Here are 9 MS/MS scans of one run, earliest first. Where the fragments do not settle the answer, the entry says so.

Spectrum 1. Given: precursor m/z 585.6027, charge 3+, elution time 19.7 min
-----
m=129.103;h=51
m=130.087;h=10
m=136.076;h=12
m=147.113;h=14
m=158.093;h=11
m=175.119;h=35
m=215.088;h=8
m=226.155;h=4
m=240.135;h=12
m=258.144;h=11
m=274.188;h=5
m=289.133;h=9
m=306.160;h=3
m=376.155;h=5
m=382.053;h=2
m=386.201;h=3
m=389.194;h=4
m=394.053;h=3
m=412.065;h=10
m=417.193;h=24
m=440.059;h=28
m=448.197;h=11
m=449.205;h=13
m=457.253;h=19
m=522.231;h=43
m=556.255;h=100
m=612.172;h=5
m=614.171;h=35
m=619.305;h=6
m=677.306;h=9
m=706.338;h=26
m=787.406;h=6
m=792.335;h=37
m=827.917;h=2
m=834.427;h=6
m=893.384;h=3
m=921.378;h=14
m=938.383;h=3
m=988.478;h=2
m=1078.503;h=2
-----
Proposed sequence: RMEPYDEKSNTQEK (very high, 98%)
Peak annotations: 147.11: y1, 619.31: y5, 706.34: y6, 834.43: y7, 1078.50: y9, 417.19: b3, 677.31: b5, 792.34: b6, 921.38: b7, 129.10: y1-H2O, 130.09: y1-NH3, 258.14: y2-H2O, 386.20: y3-H2O, 389.19: a3, 893.38: a7, 136.08: imm(Y)

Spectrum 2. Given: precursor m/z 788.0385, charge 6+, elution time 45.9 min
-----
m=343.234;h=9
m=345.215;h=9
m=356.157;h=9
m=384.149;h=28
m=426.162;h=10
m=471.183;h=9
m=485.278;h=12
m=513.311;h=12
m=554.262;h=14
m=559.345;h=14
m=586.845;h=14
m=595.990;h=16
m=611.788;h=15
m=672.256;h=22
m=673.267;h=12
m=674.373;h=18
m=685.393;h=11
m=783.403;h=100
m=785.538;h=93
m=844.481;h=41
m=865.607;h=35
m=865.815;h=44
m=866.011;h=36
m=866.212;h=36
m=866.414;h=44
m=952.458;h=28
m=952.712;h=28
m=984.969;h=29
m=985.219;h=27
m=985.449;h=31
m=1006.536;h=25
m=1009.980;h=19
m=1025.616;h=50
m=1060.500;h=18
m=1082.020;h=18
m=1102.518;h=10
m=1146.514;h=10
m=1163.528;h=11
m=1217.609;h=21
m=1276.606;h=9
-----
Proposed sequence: no peptide assigned

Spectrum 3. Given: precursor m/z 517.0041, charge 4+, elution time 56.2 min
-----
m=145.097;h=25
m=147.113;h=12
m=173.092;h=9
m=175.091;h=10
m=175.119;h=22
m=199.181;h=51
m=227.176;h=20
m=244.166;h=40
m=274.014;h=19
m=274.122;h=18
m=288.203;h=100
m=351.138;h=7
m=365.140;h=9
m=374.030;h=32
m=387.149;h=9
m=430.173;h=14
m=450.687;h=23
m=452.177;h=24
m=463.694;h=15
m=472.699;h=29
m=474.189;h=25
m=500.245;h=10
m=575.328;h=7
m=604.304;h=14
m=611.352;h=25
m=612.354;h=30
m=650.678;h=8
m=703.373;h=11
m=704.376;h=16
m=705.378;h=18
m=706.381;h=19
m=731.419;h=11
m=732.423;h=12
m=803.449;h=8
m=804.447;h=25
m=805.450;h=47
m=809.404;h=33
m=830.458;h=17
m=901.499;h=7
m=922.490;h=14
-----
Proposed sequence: no peptide assigned

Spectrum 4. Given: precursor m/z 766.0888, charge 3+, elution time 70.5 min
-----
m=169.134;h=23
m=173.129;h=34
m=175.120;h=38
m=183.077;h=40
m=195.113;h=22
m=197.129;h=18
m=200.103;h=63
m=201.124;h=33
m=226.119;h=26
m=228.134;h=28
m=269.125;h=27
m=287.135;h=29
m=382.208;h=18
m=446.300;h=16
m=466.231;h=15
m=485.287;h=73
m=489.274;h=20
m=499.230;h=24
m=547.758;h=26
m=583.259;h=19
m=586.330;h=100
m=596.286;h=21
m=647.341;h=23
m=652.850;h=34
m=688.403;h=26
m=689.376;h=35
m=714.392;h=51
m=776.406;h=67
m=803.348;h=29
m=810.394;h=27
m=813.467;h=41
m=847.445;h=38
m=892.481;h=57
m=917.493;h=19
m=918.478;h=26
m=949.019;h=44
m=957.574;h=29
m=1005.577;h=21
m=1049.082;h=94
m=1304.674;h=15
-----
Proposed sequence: AQSLLSTDREASIDILHSIVK (high, 90%)
Peak annotations: 446.30: y4, 892.48: y16++, 949.02: y17++, 1005.58: y18++, 1049.08: y19++, 200.10: b2, 287.14: b3, 183.08: b2-NH3, 269.13: b3-H2O, 382.21: b4-H2O

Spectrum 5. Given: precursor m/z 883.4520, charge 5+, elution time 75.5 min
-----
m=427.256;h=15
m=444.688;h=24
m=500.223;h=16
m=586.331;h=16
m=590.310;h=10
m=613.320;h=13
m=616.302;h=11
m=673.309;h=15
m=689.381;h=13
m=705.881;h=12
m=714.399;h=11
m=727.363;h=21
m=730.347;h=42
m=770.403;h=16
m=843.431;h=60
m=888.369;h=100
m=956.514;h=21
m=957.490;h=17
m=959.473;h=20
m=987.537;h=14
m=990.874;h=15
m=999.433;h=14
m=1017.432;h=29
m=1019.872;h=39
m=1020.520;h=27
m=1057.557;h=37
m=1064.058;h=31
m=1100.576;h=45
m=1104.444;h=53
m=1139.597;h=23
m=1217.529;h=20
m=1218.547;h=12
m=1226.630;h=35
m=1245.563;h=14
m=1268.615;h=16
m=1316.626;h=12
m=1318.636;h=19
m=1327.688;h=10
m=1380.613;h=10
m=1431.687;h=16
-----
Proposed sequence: not identified
Several fragments fit a peptide of similar m/z: LIEALSHEAIVLAACGR/2 at m/z 883.49, with 427.26: b4, 590.31: y6, 689.38: y7, 1139.60: y11, 1226.63: y12

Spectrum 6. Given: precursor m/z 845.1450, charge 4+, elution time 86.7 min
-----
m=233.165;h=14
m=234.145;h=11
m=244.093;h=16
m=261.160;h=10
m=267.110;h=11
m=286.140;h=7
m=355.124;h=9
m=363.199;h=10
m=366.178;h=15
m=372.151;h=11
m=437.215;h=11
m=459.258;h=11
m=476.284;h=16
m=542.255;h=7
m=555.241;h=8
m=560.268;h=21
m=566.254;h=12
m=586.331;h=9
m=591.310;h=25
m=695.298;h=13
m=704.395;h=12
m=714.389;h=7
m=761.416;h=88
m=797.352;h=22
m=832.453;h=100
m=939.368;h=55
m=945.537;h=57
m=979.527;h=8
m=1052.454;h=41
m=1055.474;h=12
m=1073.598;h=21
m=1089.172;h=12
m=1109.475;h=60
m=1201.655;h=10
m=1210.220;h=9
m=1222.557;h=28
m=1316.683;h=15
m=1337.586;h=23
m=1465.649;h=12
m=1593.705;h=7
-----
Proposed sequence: unidentified

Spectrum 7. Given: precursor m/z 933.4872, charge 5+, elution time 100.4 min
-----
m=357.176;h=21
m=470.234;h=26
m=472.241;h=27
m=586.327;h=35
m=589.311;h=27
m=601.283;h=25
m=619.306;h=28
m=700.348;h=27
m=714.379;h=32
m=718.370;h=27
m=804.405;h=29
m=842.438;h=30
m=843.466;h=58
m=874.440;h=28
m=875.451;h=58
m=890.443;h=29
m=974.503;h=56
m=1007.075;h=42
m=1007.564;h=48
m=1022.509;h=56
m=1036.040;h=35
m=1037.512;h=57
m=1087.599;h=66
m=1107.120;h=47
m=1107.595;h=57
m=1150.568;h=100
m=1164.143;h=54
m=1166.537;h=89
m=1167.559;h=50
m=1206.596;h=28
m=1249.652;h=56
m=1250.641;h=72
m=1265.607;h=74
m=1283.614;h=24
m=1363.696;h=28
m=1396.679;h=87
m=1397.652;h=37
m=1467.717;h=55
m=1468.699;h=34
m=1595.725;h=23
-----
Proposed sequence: unassigned

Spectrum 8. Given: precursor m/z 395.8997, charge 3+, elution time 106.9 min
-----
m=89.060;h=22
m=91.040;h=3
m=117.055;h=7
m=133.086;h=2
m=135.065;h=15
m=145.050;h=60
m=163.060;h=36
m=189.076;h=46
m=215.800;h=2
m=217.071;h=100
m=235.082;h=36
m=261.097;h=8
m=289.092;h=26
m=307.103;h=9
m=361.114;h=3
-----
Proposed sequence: none found

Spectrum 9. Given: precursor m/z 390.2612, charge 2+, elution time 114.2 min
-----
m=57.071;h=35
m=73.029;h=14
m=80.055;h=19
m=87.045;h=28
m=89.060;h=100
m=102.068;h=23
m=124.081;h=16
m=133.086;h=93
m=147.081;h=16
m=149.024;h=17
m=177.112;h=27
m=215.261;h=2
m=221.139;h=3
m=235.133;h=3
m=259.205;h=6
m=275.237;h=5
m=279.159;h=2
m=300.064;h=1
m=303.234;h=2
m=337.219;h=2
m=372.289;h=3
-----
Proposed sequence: no peptide assigned

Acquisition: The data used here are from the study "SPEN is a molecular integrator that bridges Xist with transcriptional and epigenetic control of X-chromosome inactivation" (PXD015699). The specimen is from Mus musculus. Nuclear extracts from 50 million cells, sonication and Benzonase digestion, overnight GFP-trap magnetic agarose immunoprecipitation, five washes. Sample details: material: nuclear extract; extract: GFP-trap immunoprecipitate. The protein sample was treated with trypsin for digestion. Instrument: Q Exactive HF-X, HCD.